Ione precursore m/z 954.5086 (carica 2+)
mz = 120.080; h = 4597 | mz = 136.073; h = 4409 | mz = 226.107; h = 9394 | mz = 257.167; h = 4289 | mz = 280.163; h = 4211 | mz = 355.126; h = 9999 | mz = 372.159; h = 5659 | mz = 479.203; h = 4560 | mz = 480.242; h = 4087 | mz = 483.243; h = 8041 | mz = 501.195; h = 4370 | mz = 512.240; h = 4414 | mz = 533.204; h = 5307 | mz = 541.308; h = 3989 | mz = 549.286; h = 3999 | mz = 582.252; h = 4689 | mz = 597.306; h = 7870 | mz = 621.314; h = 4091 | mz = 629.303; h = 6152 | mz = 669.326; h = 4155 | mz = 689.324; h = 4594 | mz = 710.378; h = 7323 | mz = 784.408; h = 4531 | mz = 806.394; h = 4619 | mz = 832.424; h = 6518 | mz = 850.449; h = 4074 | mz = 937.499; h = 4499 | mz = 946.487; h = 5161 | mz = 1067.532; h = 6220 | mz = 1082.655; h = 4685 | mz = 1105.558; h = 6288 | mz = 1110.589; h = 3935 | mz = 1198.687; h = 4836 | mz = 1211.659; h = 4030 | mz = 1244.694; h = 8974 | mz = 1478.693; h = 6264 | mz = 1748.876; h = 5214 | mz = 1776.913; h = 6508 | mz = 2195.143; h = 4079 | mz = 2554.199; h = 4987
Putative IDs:
#1 [Gln->pyro-Glu]-QNEQVKNFVASHIANIL	0.90
Elemental formula: C85H134N24O26
Mass error: +6.6 ppm
Bonds covered: 6 of 16
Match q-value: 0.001
Precursor neutral mass: 1907.003 Da
Residues whose order the peaks leave open: Q1-E3, Q4-V5, N7-I13, A14-N15
Identified fragments:
120.080 immonium F
355.126 b3
372.159 int(NEQ)
582.252 b5
806.394 b7-H2O
832.424 b15 2+
1198.687 y11
1478.693 b13
1776.913 b16

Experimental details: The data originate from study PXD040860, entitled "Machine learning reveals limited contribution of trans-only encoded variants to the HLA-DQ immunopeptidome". Sample organism: Homo sapiens. Experimental condition: run type: fraction series; strain: IHW09013; material: HLA-homozygous B lymphoblastoid cells; medium: RPMI with 15% fetal bovine serum and sodium pyruvate; extract: HLA-DQ-bound peptides (SPVL3 antibody affinity eluate); fraction: RP-HPLC fraction 26. Enzyme field: none; sample not digested. The data come from TripleTOF 5600.